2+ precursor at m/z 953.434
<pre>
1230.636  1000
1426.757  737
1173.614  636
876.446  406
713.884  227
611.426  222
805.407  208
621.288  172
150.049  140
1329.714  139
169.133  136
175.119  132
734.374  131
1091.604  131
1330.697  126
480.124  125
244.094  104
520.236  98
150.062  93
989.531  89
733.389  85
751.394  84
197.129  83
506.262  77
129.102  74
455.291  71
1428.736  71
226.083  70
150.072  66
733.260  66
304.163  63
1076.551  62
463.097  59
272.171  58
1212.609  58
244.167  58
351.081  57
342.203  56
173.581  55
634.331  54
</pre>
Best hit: C[Methylthio]SNEPVGPSIAALTSEER (99%)
Modifications: methylthio (MMTS) blocking on C1
Elemental formula: C77H128N22O30S2
Matched intensity: 75%
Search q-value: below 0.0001
Protein match: Peroxisomal carnitine O-octanoyltransferase (Crot, Q9DC50)
Location: 228-245
Order taken from the database: C1-N3, S15-E16
Ions assigned: 169.133 [int. PV-CO]; 175.119 [y1]; 197.129 [int. PV]; 226.083 [int. NE-H2O]; 244.094 [int. NE]; 304.163 [y2]; 351.081 [b3]; 463.097 [b4-NH3]; 480.124 [b4]; 520.236 [y4]; 621.288 [y5]; 713.884 [y14^2]; 733.260 [b7]; 734.374 [y6]; 805.407 [y7]; 876.446 [y8]; 989.531 [y9]; 1076.551 [y10]; 1173.614 [y11]; 1230.636 [y12]; 1329.714 [y13]; 1426.757 [y14]

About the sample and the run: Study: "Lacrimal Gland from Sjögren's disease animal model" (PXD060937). The origin of the sample is Mus musculus. Sample conditions: material: lacrimal gland; strain: BALB/c; health: healthy control; time: 38 weeks of age; extract: urea lysate, S-Trap tryptic digest. The proteins had been digested by trypsin. Acquired on Orbitrap Fusion ETD with HCD.